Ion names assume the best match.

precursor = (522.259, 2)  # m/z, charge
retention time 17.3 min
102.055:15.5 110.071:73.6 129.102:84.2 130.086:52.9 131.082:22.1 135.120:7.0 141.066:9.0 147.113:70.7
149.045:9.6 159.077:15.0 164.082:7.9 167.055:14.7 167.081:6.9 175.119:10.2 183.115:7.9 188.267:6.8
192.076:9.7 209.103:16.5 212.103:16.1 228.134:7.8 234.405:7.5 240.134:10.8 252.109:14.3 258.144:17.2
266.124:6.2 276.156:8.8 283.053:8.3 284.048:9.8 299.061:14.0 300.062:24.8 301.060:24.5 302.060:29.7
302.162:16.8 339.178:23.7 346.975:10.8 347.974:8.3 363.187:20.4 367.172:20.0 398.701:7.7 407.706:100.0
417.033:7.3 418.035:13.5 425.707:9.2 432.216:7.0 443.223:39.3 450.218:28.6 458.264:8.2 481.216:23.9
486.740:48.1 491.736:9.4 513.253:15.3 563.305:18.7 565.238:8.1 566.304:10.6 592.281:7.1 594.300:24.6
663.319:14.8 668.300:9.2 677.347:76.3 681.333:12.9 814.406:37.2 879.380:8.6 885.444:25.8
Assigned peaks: y1 (147.113); y2 (276.156); y3 (363.187); y4 (450.218); y5 (563.305); y6 (677.347); y6++ (339.178); y7 (814.406); y7++ (407.706); y8 (885.444); y8++ (443.223); y9++ (486.740); b2 (159.077); b4 (367.172); b5 (481.216); b6 (594.300); b7 (681.333); y1-H2O (129.102); y1-NH3 (130.086); y2-H2O (258.144); y7-H2O++ (398.701); b2-H2O (141.066); b3-H2O (212.103); b7-H2O (663.319); a2 (131.082); a6 (566.304); precursor-H2O++ (513.253); int AH (209.103); int NL (228.134); int HN (252.109); Imm-E (102.055); Imm-H (110.071)
What it could be: {"ASAHNLSSEK": 0.99}
Modifications: none | Elemental formula: C42H70N14O17 | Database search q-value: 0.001 | Taxon: Mus musculus | Measured neutral mass: 1042.503 Da | Peptide ends: one end was not made by the enzyme | Residues the ladder does not order: none

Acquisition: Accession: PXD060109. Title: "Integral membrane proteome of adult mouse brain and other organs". Sample organism: Mus musculus. Sample conditions: genotype: wild type; material: forebrain; extract: integral membrane fraction (carbonate-extracted); time: adult. Peptides were generated by digestion with trypsin.